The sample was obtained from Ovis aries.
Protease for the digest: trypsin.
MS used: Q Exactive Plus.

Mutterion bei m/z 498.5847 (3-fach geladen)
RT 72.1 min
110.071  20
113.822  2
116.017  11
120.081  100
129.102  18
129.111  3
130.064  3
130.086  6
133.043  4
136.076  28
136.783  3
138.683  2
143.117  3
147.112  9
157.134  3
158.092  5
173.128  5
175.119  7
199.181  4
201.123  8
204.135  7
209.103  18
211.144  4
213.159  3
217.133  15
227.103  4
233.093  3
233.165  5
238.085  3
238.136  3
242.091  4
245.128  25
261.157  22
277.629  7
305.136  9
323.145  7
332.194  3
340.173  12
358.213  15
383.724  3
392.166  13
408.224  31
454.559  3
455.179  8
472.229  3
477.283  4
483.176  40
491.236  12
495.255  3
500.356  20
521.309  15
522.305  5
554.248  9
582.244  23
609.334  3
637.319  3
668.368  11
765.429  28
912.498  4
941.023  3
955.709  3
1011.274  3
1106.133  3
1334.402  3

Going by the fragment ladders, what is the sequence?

The precursor ion at m/z 498.5847 carries charge 3+, so its neutral mass is 1492.732 Da.

y ions read from the C-terminal end; the starting point is water plus a proton (19.018):
y1 147.112: +128.094 = K
y2 204.135: +57.023 = G
y3 261.157: +57.022 = G
y4 408.224: +147.067 = F
y5 521.309: +113.085 = L/I
y6 668.368: +147.059 = F
y7 765.429: +97.061 = P
y8 912.498: +147.069 = F
From: last y ion; to: whole peptide (MH+); difference: 581.24 = a gap of unknown composition

b series, reading in from the N-terminus, initial value a proton (1.007):
b2 209.103: +208.096 = a gap, perhaps A + H
b3 323.145: +114.042 = N
b4 483.176: +160.031 = C(+57.02)
b5 582.244: +99.068 = V

The steps fix <208.096>NC(+57.02)VFPFLFGGK, where a mass stands for residues that they leave open. L stands for leucine or isoleucine, which have the same mass.

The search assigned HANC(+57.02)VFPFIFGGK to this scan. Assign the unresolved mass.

208.096: HA, 208.096 by calculation
Calculated mass 1492.729 Da; observed 1492.732 Da.

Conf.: secure, 99%
Annotation: {"147.112": "y1", "204.135": "y2", "261.157": "y3", "408.224": "y4", "521.309": "y5", "668.368": "y6", "765.429": "y7", "912.498": "y8", "209.103": "b2", "323.145": "b3", "483.176": "b4", "242.091": "b4²⁺", "582.244": "b5", "129.102": "y1-H2O", "130.086": "y1-NH3", "305.136": "b3-H2O", "455.179": "a4", "554.248": "a5", "217.133": "int(FP-CO)", "245.128": "int(FP)", "358.213": "int(PFI)", "110.071": "immonium H", "120.081": "immonium F", "133.043": "immonium C(cam)"}